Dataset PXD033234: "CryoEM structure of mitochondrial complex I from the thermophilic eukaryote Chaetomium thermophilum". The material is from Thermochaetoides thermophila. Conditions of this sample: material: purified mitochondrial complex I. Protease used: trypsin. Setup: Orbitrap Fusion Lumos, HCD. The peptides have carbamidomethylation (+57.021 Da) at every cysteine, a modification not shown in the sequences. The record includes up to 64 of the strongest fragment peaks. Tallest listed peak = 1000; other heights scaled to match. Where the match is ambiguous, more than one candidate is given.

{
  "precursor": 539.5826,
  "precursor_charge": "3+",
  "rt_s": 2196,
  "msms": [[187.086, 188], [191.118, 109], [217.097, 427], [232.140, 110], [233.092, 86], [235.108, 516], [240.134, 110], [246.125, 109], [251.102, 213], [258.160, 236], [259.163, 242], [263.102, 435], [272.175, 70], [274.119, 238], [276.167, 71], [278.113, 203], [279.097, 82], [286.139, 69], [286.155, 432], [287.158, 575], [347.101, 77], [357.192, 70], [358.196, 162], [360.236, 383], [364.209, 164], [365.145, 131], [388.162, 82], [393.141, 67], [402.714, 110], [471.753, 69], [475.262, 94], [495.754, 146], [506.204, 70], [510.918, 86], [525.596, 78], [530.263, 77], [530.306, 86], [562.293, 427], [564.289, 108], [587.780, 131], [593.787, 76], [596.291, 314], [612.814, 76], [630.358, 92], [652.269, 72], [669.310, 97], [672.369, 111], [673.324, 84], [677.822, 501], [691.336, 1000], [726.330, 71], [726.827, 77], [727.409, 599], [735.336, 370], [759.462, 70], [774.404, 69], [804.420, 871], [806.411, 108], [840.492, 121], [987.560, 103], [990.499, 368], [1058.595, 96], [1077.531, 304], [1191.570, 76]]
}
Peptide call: FDYNSWIESDKGR (99%)
Molecular formula: C72H101N19O24
Theoretical neutral mass: 1615.7267 Da
Explained intensity: 60%
Cleavages seen: 11 of 12
Protein: Uncharacterized protein (CTHT_0063550, G0SEF4)
Position in protein: 284-296
Precursor neutral mass: 1615.726 Da
Annotation: {"691.336": "y6", "804.420": "y7", "235.108": "a2", "677.822": "y11 2+", "263.102": "b2", "562.293": "y5", "360.236": "y3", "735.336": "y12 2+", "990.499": "y8", "596.291": "y10 2+", "1077.531": "y9", "274.119": "int. SW", "251.102": "int. DY-CO", "278.113": "int. YN", "495.754": "y8 2+", "365.145": "int. YNS", "587.780": "y10-NH3 2+", "402.714": "y7 2+", "232.140": "y2", "246.125": "int. SW-CO", "669.310": "y11-NH3 2+", "475.262": "y4", "673.324": "y6-H2O", "388.162": "int. NSW", "279.097": "int. DY", "530.263": "y9-H2O 2+", "726.827": "y12-NH3 2+", "1191.570": "y10", "726.330": "y12-H2O 2+", "393.141": "int. DYN"}